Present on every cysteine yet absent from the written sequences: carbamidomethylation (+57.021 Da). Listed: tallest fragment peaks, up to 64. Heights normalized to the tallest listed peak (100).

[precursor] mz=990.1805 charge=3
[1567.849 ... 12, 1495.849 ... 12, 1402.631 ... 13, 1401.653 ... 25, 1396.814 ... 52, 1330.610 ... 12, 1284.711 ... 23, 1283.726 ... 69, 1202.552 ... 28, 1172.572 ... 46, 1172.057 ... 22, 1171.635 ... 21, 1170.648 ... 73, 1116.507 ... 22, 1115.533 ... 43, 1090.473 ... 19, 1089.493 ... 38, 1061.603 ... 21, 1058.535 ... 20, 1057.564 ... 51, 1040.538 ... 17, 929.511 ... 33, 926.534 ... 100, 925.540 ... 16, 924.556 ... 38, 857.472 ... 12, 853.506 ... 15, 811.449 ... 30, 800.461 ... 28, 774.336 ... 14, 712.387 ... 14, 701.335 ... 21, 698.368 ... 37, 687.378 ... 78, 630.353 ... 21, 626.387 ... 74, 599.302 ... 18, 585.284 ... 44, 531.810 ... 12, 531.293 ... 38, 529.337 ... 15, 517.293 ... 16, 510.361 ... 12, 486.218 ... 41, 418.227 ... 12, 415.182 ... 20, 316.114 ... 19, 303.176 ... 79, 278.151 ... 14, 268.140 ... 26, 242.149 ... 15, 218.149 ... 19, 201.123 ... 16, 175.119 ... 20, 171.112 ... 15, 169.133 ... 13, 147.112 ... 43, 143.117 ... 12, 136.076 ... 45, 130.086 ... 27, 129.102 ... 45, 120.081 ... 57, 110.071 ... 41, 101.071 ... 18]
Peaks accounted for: 626.387 y6+; 120.081 Imm-F; 136.076 Imm-Y; 129.102 y1-H2O+; 147.112 y1+; 1115.533 b19++; 110.071 Imm-H; 1089.493 b9+; 924.556 y9+; 1202.552 b10+; 130.086 y1-NH3+; 268.140 b2+; 1401.653 b12+; 1172.057 b20++; 1061.603 y10+; 701.335 b12++; 218.149 y2+; 101.071 Imm-Q; 201.123 y2-NH3+; 529.337 y5+; 853.506 y8+; 774.336 b6+; 1330.610 b11+; 1567.849 y14+
Call: (pyro)-QRPMFMSEVIQAYETLHANLPPTLAK
Certainty: probable, 90%
PTMs: cyclisation to pyroglutamate on the N-terminus
Formula: C134H210N34O38S2
Monoisotopic mass: 2967.4987 Da
Error: +7.1 ppm
Matched intensity: 37%
Backbone bonds with an ion: 14 of 25
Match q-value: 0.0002
Organism: Homo sapiens
Measured neutral mass: 2967.520 Da
Order not fixed by the main ion series: Q1-R2, P3-M6, S7-V9, Y13-L16, P22-L24

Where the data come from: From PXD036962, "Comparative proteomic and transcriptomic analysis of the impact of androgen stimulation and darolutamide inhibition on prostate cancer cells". In terms of species, the sample is from Homo sapiens. Experimental condition: strain: VCaP; material: prostate cancer cell line. Peptides were generated by digestion with trypsin. Acquisition: HCD on Q Exactive Plus.